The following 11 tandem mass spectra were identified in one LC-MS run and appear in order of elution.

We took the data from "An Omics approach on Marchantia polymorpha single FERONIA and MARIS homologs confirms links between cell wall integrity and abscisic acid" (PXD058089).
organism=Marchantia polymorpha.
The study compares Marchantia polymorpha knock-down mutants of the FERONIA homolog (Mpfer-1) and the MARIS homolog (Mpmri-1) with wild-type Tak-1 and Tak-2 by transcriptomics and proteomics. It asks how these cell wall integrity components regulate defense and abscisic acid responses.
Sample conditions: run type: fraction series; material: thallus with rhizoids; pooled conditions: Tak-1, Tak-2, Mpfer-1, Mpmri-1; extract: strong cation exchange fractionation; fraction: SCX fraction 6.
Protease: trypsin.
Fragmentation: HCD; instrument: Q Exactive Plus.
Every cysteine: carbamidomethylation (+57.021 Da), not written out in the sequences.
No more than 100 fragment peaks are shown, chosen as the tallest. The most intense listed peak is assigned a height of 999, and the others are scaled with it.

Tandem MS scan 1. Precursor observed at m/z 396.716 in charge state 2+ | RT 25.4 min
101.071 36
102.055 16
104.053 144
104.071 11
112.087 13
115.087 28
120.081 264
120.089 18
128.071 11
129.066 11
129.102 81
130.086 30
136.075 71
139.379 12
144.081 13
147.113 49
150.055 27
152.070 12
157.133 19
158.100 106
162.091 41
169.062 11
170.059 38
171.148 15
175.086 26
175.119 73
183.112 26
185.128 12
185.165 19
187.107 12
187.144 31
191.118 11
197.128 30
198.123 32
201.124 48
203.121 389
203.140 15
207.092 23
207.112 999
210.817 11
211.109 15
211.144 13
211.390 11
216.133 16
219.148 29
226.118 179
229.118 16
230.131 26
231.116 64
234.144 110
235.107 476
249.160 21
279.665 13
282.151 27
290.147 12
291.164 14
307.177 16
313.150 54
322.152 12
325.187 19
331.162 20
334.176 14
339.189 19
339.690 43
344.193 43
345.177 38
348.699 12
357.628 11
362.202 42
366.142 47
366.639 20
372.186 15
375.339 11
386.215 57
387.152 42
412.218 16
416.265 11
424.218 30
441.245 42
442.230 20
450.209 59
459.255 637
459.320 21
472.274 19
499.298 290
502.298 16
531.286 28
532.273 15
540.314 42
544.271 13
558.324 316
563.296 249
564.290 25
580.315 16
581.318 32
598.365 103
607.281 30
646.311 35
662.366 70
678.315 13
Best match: SFVPQSK
Assignment confidence: 0.99
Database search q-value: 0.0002 | Source protein: Glycosyltransferase (AXG93_2415s1120, A0A176VVU5) | Taxon: Marchantia polymorpha
Fragment annotation:
m/z 147.113: y1
m/z 234.144: y2
m/z 362.202: y3
m/z 459.255: y4
m/z 230.131: y4^2+
m/z 558.324: y5
m/z 279.665: y5^2+
m/z 235.107: b2
m/z 334.176: b3
m/z 129.102: y1-H2O
m/z 130.086: y1-NH3
m/z 216.133: y2-H2O
m/z 344.193: y3-H2O
m/z 345.177: y3-NH3
m/z 441.245: y4-H2O
m/z 442.230: y4-NH3
m/z 540.314: y5-H2O
m/z 207.112: a2
m/z 197.128: int(VP)
m/z 198.123: int(PQ-CO)
m/z 226.118: int(PQ)
m/z 313.150: int(PQS)
m/z 325.187: int(VPQ)
m/z 412.218: int(VPQS)
m/z 101.071: imm Q
m/z 120.081: imm F

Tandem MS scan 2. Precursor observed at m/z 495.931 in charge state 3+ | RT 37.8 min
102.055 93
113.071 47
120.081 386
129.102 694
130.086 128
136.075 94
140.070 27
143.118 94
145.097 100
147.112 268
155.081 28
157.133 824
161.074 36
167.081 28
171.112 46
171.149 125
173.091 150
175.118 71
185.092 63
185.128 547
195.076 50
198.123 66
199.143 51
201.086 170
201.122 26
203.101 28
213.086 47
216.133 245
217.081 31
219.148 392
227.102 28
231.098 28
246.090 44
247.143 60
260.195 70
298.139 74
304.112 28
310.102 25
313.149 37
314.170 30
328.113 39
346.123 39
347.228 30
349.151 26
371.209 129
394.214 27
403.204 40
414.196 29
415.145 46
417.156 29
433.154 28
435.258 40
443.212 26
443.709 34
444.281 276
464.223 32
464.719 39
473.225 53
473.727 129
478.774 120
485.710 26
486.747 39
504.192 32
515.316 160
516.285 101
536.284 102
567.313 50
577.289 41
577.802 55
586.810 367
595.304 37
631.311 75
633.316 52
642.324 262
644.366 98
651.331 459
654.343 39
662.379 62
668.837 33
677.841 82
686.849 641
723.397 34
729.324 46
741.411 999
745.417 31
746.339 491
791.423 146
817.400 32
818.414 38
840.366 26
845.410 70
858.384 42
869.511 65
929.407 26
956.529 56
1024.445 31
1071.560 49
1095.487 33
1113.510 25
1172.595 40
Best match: LAETDSKPEAPSIK
Assignment confidence: 0.99
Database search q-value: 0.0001 | Source protein: Uncharacterized protein (AXG93_2997s1090, A0A176VSB4) | Taxon: Marchantia polymorpha
Fragment annotation:
m/z 147.112: y1
m/z 260.195: y2
m/z 347.228: y3
m/z 444.281: y4
m/z 515.316: y5
m/z 741.411: y7
m/z 371.209: y7^2+
m/z 869.511: y8
m/z 435.258: y8^2+
m/z 956.529: y9
m/z 478.774: y9^2+
m/z 1071.560: y10
m/z 536.284: y10^2+
m/z 586.810: y11^2+
m/z 651.331: y12^2+
m/z 686.849: y13^2+
m/z 185.128: b2
m/z 314.170: b3
m/z 129.102: y1-H2O
m/z 130.086: y1-NH3
m/z 723.397: y7-H2O
m/z 577.802: y11-H2O^2+
m/z 642.324: y12-H2O^2+
m/z 677.841: y13-H2O^2+
m/z 157.133: a2
m/z 167.081: int(PS-H2O)
m/z 173.091: int(AE-CO)
m/z 185.092: int(PS)
m/z 198.123: int(SK-H2O)
m/z 201.086: int(AE)
m/z 201.122: int(SI)
m/z 203.101: int(ET-CO)
m/z 213.086: int(ET-H2O)
m/z 216.133: int(SK)
m/z 217.081: int(TD)
m/z 227.102: int(PE)
m/z 231.098: int(ET)
m/z 298.139: int(PEA)
m/z 304.112: int(TDS)
m/z 328.113: int(ETD-H2O)
m/z 346.123: int(ETD)
m/z 433.154: int(ETDS)
m/z 595.304: int(PEAPSI)
m/z 102.055: imm E
Probably co-isolated: FVDDLNNR (2+), giving y1 175.118, b2 247.143, y3 403.204, y4 516.285, y5 631.311, y6 746.339, y7 845.410

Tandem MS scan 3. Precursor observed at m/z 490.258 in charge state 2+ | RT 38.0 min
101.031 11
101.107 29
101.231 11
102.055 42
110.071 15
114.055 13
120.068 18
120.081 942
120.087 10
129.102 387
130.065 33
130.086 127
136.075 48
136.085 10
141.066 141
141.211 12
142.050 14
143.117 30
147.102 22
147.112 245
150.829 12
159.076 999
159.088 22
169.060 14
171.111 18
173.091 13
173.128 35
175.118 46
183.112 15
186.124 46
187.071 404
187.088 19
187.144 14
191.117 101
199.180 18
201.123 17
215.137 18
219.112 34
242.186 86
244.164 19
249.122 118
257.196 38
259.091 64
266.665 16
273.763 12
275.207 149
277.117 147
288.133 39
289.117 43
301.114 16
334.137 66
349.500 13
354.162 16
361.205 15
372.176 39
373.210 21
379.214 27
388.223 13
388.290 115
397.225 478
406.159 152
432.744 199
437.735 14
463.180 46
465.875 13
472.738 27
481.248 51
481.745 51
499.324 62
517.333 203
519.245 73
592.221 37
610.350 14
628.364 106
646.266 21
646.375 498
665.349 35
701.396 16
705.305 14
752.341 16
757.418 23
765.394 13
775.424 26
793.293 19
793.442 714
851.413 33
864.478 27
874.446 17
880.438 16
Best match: DAFEELKK
Assignment confidence: 0.99
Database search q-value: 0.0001
Fragment annotation:
m/z 147.112: y1
m/z 275.207: y2
m/z 388.290: y3
m/z 517.333: y4
m/z 646.375: y5
m/z 793.442: y6
m/z 397.225: y6^2+
m/z 864.478: y7
m/z 432.744: y7^2+
m/z 187.071: b2
m/z 334.137: b3
m/z 463.180: b4
m/z 592.221: b5
m/z 705.305: b6
m/z 129.102: y1-H2O
m/z 130.086: y1-NH3
m/z 257.196: y2-H2O
m/z 499.324: y4-H2O
m/z 628.364: y5-H2O
m/z 388.223: y6-H2O^2+
m/z 169.060: b2-H2O
m/z 159.076: a2
m/z 481.248: precursor-H2O^2+
m/z 481.745: precursor-NH3^2+
m/z 191.117: int(AF-CO)
m/z 219.112: int(AF)
m/z 242.186: int(LK)
m/z 249.122: int(FE-CO)
m/z 259.091: int(EE)
m/z 277.117: int(FE)
m/z 354.162: int(EEL-H2O)
m/z 372.176: int(EEL)
m/z 406.159: int(FEE)
m/z 519.245: int(FEEL)
m/z 101.107: imm K
m/z 102.055: imm E
m/z 120.081: imm F

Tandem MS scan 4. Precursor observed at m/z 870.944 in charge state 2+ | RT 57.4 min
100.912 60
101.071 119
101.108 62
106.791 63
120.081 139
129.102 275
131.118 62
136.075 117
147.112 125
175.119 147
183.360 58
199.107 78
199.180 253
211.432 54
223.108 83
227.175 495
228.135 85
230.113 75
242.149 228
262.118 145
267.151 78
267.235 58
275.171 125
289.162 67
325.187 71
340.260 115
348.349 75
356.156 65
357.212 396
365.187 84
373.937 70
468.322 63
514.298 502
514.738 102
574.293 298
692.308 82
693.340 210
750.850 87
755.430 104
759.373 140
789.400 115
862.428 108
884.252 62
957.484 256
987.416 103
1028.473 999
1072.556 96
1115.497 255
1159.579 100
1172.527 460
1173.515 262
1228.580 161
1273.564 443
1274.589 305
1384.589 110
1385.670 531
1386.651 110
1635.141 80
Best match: LLIQTGSPGDANPTSNR
Assignment confidence: 0.99
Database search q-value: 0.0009 | Source protein: DUF1664 domain-containing protein (AXG93_1998s1010, A0A176VLQ6) | Taxon: Marchantia polymorpha
Fragment annotation:
m/z 175.119: y1
m/z 289.162: y2
m/z 574.293: y5
m/z 759.373: y7
m/z 1028.473: y10
m/z 514.738: y10^2+
m/z 1115.497: y11
m/z 1172.527: y12
m/z 1273.564: y13
m/z 227.175: b2
m/z 340.260: b3
m/z 468.322: b4
m/z 1384.589: y14-NH3
m/z 692.308: y14-H2O^2+
m/z 199.180: a2
m/z 862.428: precursor-NH3^2+
m/z 199.107: int(PT)
m/z 230.113: int(QT)
m/z 242.149: int(IQ)
m/z 101.071: imm Q
Probably co-isolated: KIDPESGMEQLPAAGAK (2+), giving y1 147.112, y3 275.171, b3 357.212, y6 514.298, y12 1159.579, b11 1228.580, y14 1385.670

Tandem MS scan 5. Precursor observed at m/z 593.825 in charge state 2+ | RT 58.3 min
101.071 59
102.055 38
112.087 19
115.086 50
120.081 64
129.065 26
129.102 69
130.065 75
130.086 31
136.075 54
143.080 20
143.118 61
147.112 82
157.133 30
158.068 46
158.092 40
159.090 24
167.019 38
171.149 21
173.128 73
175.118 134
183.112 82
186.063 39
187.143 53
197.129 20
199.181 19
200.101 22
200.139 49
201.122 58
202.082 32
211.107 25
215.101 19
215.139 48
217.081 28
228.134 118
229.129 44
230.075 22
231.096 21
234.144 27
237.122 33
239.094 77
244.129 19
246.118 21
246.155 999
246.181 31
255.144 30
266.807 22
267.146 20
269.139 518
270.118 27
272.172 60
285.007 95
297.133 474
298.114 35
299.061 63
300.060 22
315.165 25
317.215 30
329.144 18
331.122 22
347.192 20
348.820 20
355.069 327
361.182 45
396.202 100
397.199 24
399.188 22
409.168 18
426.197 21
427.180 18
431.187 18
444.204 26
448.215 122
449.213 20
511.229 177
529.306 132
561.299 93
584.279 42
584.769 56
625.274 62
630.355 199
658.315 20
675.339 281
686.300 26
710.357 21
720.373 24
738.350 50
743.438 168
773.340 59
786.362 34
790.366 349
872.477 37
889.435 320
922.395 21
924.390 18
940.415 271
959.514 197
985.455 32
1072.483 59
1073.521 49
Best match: LNSELTGSIPR
Assignment confidence: 0.99
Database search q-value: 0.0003
Fragment annotation:
m/z 175.118: y1
m/z 272.172: y2
m/z 529.306: y5
m/z 630.355: y6
m/z 743.438: y7
m/z 872.477: y8
m/z 959.514: y9
m/z 228.134: b2
m/z 315.165: b3
m/z 444.204: b4
m/z 158.092: y1-NH3
m/z 255.144: y2-NH3
m/z 211.107: b2-NH3
m/z 426.197: b4-H2O
m/z 427.180: b4-NH3
m/z 200.139: a2
m/z 102.055: imm E
m/z 112.087: imm R-NH3

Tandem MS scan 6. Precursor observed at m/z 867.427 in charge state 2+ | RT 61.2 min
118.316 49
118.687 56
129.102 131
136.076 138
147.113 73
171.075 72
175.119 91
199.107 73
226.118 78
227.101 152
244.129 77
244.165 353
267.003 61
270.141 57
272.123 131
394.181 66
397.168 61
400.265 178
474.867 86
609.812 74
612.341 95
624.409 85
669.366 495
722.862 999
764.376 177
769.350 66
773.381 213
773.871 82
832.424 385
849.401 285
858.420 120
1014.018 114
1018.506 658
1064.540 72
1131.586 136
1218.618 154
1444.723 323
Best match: TSTPESIWYGPDRPK
Assignment confidence: 0.99
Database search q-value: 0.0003 | Source protein: Chlorophyll a-b binding protein, chloroplastic (AXG93_2886s1110, A0A176WMR9) | Taxon: Marchantia polymorpha
Fragment annotation:
m/z 147.113: y1
m/z 244.165: y2
m/z 400.265: y3
m/z 612.341: y5
m/z 669.366: y6
m/z 832.424: y7
m/z 1018.506: y8
m/z 1131.586: y9
m/z 1218.618: y10
m/z 609.812: y10^2+
m/z 1444.723: y12
m/z 722.862: y12^2+
m/z 773.381: y13^2+
m/z 129.102: y1-H2O
m/z 764.376: y13-H2O^2+
m/z 171.075: b2-H2O
m/z 272.123: b3-H2O
m/z 858.420: precursor-H2O^2+
m/z 199.107: int(TP)
m/z 227.101: int(PE)
m/z 136.076: imm Y

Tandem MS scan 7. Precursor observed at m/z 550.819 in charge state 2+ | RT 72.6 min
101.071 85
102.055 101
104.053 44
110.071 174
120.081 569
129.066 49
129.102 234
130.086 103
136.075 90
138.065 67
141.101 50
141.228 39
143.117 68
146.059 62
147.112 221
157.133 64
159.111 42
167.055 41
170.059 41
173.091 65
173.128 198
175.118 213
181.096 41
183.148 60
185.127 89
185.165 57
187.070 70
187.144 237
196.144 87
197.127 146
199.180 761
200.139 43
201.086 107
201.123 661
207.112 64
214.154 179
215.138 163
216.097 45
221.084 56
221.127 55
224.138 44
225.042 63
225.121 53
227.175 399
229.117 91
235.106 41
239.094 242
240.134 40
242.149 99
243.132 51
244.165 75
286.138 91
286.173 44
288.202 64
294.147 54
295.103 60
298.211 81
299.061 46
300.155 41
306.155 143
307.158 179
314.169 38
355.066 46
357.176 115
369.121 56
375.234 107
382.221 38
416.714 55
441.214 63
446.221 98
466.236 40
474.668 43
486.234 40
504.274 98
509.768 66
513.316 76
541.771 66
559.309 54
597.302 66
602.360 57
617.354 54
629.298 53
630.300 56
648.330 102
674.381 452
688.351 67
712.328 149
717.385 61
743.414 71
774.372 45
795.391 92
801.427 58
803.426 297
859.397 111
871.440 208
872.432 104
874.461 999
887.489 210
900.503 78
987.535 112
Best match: LLAEGLESIR
Assignment confidence: 0.99
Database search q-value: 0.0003 | Source protein: Aromatic amino acid beta-eliminating lyase/threonine aldolase domain-containing protein (AXG93_2145s1740, A0A176W0A1) | Taxon: Marchantia polymorpha
Fragment annotation:
m/z 175.118: y1
m/z 288.202: y2
m/z 375.234: y3
m/z 504.274: y4
m/z 617.354: y5
m/z 674.381: y6
m/z 803.426: y7
m/z 874.461: y8
m/z 987.535: y9
m/z 227.175: b2
m/z 298.211: b3
m/z 199.180: a2
m/z 300.155: int(EGL)
m/z 314.169: int(LAE)
m/z 102.055: imm E

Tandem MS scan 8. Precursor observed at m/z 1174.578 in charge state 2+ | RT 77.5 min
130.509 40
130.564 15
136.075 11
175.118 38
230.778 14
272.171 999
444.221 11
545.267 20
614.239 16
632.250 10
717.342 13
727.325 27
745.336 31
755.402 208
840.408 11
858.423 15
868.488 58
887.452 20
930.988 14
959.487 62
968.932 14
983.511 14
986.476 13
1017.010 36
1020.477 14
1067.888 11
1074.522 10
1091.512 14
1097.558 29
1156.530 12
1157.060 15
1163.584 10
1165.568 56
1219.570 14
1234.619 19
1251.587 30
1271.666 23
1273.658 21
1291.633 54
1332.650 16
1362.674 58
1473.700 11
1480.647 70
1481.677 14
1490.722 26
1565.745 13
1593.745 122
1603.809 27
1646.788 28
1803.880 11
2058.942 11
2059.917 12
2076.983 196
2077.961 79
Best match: ISDDGSGLLQAGHNDIPLTGDPR
Assignment confidence: 0.99
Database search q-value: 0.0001
Fragment annotation:
m/z 175.118: y1
m/z 272.171: y2
m/z 444.221: y4
m/z 545.267: y5
m/z 755.402: y7
m/z 868.488: y8
m/z 983.511: y9
m/z 1097.558: y10
m/z 1234.619: y11
m/z 1291.633: y12
m/z 1362.674: y13
m/z 1490.722: y14
m/z 1603.809: y15
m/z 887.452: y17^2+
m/z 930.988: y18^2+
m/z 959.487: y19^2+
m/z 1017.010: y20^2+
m/z 1074.522: y21^2+
m/z 632.250: b7
m/z 745.336: b8
m/z 858.423: b9
m/z 986.476: b10
m/z 1251.587: b13
m/z 1480.647: b15
m/z 1593.745: b16
m/z 1803.880: b18
m/z 2076.983: b21
m/z 1473.700: y14-NH3
m/z 614.239: b7-H2O
m/z 727.325: b8-H2O
m/z 840.408: b9-H2O
m/z 2058.942: b21-H2O
m/z 2059.917: b21-NH3
m/z 717.342: a8
m/z 1565.745: a16
m/z 1165.568: precursor-H2O^2+

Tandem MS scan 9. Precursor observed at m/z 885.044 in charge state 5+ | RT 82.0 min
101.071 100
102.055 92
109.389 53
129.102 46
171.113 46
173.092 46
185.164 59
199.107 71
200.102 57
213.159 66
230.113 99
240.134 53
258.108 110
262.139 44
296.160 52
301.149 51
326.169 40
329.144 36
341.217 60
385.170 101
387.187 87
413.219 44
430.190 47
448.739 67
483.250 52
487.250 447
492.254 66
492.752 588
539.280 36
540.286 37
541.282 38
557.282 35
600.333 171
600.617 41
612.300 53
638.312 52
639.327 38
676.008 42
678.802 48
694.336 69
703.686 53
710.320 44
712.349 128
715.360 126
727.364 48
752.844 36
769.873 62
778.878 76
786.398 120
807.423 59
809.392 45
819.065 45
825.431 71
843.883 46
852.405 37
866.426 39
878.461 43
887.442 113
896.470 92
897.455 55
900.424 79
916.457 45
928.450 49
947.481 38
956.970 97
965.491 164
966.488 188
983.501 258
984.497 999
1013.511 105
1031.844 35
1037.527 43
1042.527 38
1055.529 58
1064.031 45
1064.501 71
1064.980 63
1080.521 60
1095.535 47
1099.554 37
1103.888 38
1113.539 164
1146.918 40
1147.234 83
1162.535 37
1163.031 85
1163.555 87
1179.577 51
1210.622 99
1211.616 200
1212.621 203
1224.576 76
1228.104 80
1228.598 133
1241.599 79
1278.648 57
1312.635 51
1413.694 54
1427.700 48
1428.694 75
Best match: EKEPEVIASPPTPPEQHDEKDTVDILLTAQEPTADLPQDK
Assignment confidence: 0.90
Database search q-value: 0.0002 | Source protein: Uncharacterized protein (MARPO_0081s0068, A0A2R6WKH0) | Taxon: Marchantia polymorpha
Fragment annotation:
m/z 262.139: y2
m/z 487.250: y4
m/z 600.333: y5
m/z 715.360: y6
m/z 786.398: y7
m/z 887.442: y8
m/z 984.497: y9
m/z 492.752: y9^2+
m/z 1113.539: y10
m/z 1241.599: y11
m/z 1312.635: y12
m/z 1413.694: y13
m/z 387.187: b3
m/z 712.349: b6
m/z 825.431: b7
m/z 413.219: b7^2+
m/z 896.470: b8
m/z 448.739: b8^2+
m/z 983.501: b9
m/z 492.254: b9^2+
m/z 1278.648: b12
m/z 129.102: y1-H2O
m/z 1095.535: y10-H2O
m/z 1224.576: y11-NH3
m/z 612.300: y11-H2O^2+
m/z 1211.616: y22-H2O^2+
m/z 240.134: b2-H2O
m/z 694.336: b6-H2O
m/z 807.423: b7-H2O
m/z 878.461: b8-H2O
m/z 965.491: b9-H2O
m/z 483.250: b9-H2O^2+
m/z 102.055: a1
m/z 171.113: int(PT-CO)
m/z 173.092: int(TA)
m/z 185.164: int(VI-CO)
m/z 199.107: int(PT)
m/z 200.102: int(AQ)
m/z 213.159: int(VI)
m/z 230.113: int(EQ-CO)
m/z 258.108: int(EQ)
m/z 296.160: int(PPT)
m/z 301.149: int(TAQ)
m/z 326.169: int(PEV)
m/z 329.144: int(AQE)
m/z 385.170: int(PTAD)
m/z 430.190: int(TAQE)
m/z 101.071: imm Q
m/z 966.488: b9-H2O 13C

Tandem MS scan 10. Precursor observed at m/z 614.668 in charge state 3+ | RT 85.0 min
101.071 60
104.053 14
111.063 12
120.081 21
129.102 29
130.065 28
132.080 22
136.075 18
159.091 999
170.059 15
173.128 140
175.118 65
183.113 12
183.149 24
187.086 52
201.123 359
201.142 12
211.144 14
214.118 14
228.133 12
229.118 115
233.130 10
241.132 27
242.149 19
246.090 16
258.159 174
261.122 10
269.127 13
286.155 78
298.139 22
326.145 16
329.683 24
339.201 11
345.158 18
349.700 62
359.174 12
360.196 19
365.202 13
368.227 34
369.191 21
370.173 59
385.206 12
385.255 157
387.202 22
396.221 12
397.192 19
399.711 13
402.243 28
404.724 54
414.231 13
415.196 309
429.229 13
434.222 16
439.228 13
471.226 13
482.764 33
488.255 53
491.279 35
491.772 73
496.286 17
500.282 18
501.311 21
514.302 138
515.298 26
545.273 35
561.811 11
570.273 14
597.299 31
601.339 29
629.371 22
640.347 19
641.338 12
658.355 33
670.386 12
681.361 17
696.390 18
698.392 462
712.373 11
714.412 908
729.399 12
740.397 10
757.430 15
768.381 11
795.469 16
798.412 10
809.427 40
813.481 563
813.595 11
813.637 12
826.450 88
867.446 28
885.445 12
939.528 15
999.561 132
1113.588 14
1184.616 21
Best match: TVVNMIASSIQPIQNAR
Assignment confidence: 0.99
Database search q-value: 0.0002 | Source protein: glutathione transferase (AXG93_4874s1100, A0A176WF49) | Taxon: Marchantia polymorpha
Fragment annotation:
m/z 175.118: y1
m/z 360.196: y3
m/z 488.255: y4
m/z 601.339: y5
m/z 698.392: y6
m/z 349.700: y6^2+
m/z 826.450: y7
m/z 939.528: y8
m/z 1113.588: y10
m/z 201.123: b2
m/z 414.231: b4
m/z 545.273: b5
m/z 658.355: b6
m/z 729.399: b7
m/z 471.226: y4-NH3
m/z 681.361: y6-NH3
m/z 809.427: y7-NH3
m/z 183.113: b2-H2O
m/z 396.221: b4-H2O
m/z 640.347: b6-H2O
m/z 641.338: b6-NH3
m/z 712.373: b7-NH3
m/z 798.412: b8-H2O
m/z 885.445: b9-H2O
m/z 173.128: a2
m/z 339.201: int(IQP)
m/z 345.158: int(VNM)
m/z 359.174: int(NMI)
m/z 101.071: imm Q
m/z 104.053: imm M

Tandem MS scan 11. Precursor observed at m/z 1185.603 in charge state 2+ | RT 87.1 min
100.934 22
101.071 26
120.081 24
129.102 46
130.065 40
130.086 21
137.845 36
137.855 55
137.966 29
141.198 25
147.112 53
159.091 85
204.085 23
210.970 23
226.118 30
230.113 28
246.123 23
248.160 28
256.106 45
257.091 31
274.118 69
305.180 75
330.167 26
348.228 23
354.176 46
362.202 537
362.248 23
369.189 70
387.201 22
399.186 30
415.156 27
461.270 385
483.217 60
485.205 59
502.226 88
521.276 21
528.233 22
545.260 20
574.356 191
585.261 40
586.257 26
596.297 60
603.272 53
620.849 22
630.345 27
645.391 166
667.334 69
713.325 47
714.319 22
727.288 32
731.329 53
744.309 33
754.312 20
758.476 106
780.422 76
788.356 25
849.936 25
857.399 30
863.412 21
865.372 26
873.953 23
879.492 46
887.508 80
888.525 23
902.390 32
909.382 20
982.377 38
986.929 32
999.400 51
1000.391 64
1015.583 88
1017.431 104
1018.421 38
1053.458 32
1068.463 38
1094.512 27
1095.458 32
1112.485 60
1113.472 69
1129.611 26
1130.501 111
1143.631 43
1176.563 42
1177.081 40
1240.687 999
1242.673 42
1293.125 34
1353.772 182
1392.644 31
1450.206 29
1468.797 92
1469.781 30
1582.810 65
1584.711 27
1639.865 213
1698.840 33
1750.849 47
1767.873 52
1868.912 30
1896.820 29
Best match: WSLDTQGNDLPQQELAIVGGTK
Assignment confidence: 0.99
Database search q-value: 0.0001
Fragment annotation:
m/z 147.112: y1
m/z 248.160: y2
m/z 305.180: y3
m/z 362.202: y4
m/z 461.270: y5
m/z 574.356: y6
m/z 645.391: y7
m/z 758.476: y8
m/z 887.508: y9
m/z 1015.583: y10
m/z 1143.631: y11
m/z 1240.687: y12
m/z 620.849: y12^2+
m/z 1353.772: y13
m/z 1468.797: y14
m/z 1639.865: y16
m/z 274.118: b2
m/z 387.201: b3
m/z 502.226: b4
m/z 603.272: b5
m/z 731.329: b6
m/z 788.356: b7
m/z 902.390: b8
m/z 1017.431: b9
m/z 1130.501: b10
m/z 129.102: y1-H2O
m/z 130.086: y1-NH3
m/z 256.106: b2-H2O
m/z 369.189: b3-H2O
m/z 585.261: b5-H2O
m/z 713.325: b6-H2O
m/z 999.400: b9-H2O
m/z 1000.391: b9-NH3
m/z 1112.485: b10-H2O
m/z 1113.472: b10-NH3
m/z 246.123: a2
m/z 1177.081: precursor-NH3^2+
m/z 226.118: int(PQ)
m/z 230.113: int(TQ)
m/z 330.167: int(LDT)
m/z 354.176: int(PQQ)
m/z 415.156: int(QGND)
m/z 483.217: int(PQQE)
m/z 667.334: int(PQQELA)
m/z 101.071: imm Q
m/z 159.091: imm W